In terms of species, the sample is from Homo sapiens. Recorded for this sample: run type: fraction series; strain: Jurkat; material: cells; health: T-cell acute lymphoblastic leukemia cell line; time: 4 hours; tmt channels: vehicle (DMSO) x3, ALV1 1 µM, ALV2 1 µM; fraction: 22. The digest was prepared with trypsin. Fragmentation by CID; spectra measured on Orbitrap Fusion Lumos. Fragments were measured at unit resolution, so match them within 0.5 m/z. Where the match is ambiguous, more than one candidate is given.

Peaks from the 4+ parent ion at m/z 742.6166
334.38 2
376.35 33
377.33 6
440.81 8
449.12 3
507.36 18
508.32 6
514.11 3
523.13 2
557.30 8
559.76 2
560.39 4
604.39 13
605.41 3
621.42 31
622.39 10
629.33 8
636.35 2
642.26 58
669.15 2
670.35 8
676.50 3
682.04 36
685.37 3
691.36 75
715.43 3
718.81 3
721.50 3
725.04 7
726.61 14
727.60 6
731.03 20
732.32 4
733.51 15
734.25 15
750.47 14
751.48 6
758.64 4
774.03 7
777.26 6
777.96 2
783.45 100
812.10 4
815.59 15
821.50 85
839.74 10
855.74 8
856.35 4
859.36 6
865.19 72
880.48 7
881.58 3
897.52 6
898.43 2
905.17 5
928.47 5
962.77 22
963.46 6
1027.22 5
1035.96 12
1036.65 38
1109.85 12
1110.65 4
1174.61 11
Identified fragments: y1 = 376.35, y2 = 507.36, y3 = 621.42, y4 = 750.47, y5 = 897.52, b4 = 685.37, b7 = 1036.65, b10 2+ = 726.61, b12 2+ = 839.74, b13 2+ = 905.17, b14 2+ = 962.77, b14 3+ = 642.26, b15 2+ = 1035.96, b15 3+ = 691.36, b16 2+ = 1109.85, b17 3+ = 783.45, b18 3+ = 821.50, b19 3+ = 865.19, y3-NH3 = 604.39, y4-NH3 = 733.51, y5-NH3 = 880.48, y1 M+1 = 377.33, y2 M+1 = 508.32, y3-NH3 M+1 = 605.41, y3 M+1 = 622.39, y4 M+1 = 751.48, y5 M+1 = 898.43
Rank 1: [TMT6plex]-DLVQLTHYHDPEMDFFENMK[TMT6plex]
Estimated probability: 99%
Modifications: a TMT 6/10/11-plex tag on the N-terminus and a TMT 6/10/11-plex tag on K20
Intensity explained: 74%
Cleavages seen: 11 of 19
From protein: Small subunit processome component 20 homolog (UTP20, O75691)
Species: Homo sapiens
Measured neutral mass: 2966.437 Da